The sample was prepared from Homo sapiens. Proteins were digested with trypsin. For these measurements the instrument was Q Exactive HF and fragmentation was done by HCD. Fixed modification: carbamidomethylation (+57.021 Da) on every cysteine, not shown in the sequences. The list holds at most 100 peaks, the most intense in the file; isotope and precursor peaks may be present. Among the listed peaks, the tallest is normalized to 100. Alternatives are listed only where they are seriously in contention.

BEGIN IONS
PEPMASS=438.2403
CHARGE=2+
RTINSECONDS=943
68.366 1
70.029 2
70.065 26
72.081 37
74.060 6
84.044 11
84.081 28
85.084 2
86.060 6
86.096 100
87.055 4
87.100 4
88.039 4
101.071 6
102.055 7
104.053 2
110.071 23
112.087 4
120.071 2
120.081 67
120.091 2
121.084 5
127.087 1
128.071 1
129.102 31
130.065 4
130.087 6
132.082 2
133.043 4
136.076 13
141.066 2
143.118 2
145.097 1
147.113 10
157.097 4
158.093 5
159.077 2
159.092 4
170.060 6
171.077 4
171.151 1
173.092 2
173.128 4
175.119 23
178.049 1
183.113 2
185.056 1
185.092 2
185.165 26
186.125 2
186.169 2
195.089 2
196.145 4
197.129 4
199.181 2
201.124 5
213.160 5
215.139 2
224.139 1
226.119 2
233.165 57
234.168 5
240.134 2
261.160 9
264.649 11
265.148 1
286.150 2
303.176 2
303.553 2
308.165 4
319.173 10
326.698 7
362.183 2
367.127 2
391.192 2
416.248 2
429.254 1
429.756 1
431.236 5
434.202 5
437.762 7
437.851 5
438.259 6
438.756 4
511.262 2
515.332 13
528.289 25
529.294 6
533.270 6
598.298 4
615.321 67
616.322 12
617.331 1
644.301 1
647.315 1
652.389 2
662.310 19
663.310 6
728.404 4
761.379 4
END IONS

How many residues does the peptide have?
Length: 7 residues.

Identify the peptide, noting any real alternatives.
FISPQQR, 0.99

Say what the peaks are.
Imm-P: 70.065
Imm-Q-NH3: 84.044
Imm-L/I: 86.096
Imm-L/I isotope: 87.100
Imm-Q: 101.071
Imm-R-NH3: 112.087
Imm-F: 120.081
Imm-F isotope: 121.084
int. SP-CO: 157.097
y(1)-NH3: 158.093
int. IS-CO: 173.128
y(1): 175.119
int. IS-H2O: 183.113
int. SP: 185.092
int. IS: 201.124
int. PQ: 226.119
a(2): 233.165
a(2) isotope: 234.168
b(2): 261.160
y(4) 2+: 264.649
y(4) 2+ isotope: 265.148
y(2)-NH3: 286.150
y(2): 303.176
y(5) 2+: 308.165
y(3): 431.236
y(4)-NH3: 511.262
y(4): 528.289
y(4) isotope: 529.294
y(5)-NH3: 598.298
y(5): 615.321
y(5) isotope: 616.322
y(5) 2nd isotope: 617.331
y(6): 728.404

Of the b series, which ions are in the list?
b2.

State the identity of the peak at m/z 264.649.
The ion y(4) 2+ gives the peak at m/z 264.649; it corresponds to the last 4 residues (PQQR), charge 2+.